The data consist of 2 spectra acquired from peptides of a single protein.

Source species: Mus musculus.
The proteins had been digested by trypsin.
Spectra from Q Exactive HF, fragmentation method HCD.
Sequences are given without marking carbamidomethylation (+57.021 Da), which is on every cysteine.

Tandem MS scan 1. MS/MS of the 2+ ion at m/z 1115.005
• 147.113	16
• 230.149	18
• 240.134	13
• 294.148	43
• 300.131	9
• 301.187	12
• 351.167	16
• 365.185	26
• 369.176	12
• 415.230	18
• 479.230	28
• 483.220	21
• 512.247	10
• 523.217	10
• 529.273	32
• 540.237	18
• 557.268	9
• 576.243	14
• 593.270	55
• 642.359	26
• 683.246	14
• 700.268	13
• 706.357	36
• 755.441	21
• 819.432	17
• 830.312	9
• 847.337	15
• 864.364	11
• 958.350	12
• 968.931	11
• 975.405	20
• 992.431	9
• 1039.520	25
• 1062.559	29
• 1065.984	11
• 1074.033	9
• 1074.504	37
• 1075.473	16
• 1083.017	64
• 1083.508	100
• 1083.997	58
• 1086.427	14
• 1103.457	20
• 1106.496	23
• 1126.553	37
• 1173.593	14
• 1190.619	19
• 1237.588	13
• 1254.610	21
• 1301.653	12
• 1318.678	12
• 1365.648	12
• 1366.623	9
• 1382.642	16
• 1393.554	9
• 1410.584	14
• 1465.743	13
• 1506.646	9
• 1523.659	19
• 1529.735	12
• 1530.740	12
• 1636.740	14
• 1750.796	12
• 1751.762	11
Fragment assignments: 147.113 [y1]; 230.149 [y2-CH4SO]; 240.134 [b2]; 294.148 [y2]; 300.131 [int(NNA)]; 301.187 [y3-CH4SO]; 351.167 [b3-H2O]; 365.185 [y3]; 369.176 [b3]; 415.230 [y4-CH4SO]; 479.230 [y4]; 483.220 [b4]; 512.247 [a5]; 523.217 [b5-NH3]; 529.273 [y5-CH4SO]; 540.237 [b5]; 576.243 [y5-NH3]; 593.270 [y5]; 642.359 [y6-CH4SO]; 683.246 [b6-NH3]; 700.268 [b6]; 706.357 [y6]; 755.441 [y7-CH4SO]; 819.432 [y7]; 830.312 [b7-NH3]; 847.337 [b7]; 975.405 [b8]; 1039.520 [y9]; 1062.559 [y10-CH4SO]; 1086.427 [b9-NH3]; 1103.457 [b9]; 1106.496 [precursor-NH3^2+]; 1126.553 [y10]; 1190.619 [y11-CH4SO]; 1237.588 [y11-NH3]; 1254.610 [y11]; 1318.678 [y12-CH4SO]; 1365.648 [y12-NH3]; 1393.554 [b12-NH3]; 1410.584 [b12]; 1465.743 [y13-CH4SO]; 1506.646 [b13-NH3]; 1523.659 [b13]; 1529.735 [y13]; 1530.740 [y13 iso1]; 1636.740 [b14]; 1750.796 [b15]
Interpretation: [-17.0265]-QKENGCFQQSGYLLNNAM[+15.9949]K
P(correct): 0.99

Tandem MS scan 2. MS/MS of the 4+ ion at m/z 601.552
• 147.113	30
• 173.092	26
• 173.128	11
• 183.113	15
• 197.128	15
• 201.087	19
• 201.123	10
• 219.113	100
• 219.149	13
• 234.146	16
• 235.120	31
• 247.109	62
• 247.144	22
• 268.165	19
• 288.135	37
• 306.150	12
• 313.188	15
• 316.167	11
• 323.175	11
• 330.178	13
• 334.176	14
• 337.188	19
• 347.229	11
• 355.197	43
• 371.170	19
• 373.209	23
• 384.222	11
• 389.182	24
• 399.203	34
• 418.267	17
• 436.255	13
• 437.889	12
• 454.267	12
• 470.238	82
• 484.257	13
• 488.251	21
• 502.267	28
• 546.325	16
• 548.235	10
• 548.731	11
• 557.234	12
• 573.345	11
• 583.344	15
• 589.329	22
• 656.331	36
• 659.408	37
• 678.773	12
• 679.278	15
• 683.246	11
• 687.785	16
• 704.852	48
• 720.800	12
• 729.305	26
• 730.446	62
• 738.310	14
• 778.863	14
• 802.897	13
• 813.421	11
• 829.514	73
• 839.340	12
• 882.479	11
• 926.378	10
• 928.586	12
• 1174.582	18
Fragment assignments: 147.113 [y1]; 201.123 [y4-NH3^2+]; 234.146 [y2]; 313.188 [int(ALQ)]; 347.229 [y3]; 371.170 [b3]; 384.222 [int(ALQA)]; 418.267 [y4]; 546.325 [y5]; 557.234 [b11-H2O^2+]; 659.408 [y6]; 679.278 [b13-NH3^2+]; 687.785 [b13^2+]; 729.305 [b14-H2O^2+]; 730.446 [y7]; 738.310 [b14^2+]; 829.514 [y8]; 839.340 [b8-NH3]; 926.378 [b9-NH3]; 928.586 [y9]
Interpretation: QQNSHGGFSSTQDTVVALQALSK
P(correct): 0.99

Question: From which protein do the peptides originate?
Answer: Pregnancy zone protein (Pzp, Q61838).

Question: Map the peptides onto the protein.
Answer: QKENGCFQQSGYLLNNAMK (1087-1105), QQNSHGGFSSTQDTVVALQALSK (1259-1281).

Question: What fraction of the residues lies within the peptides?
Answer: 42 of 1495 amino acid residues (3%).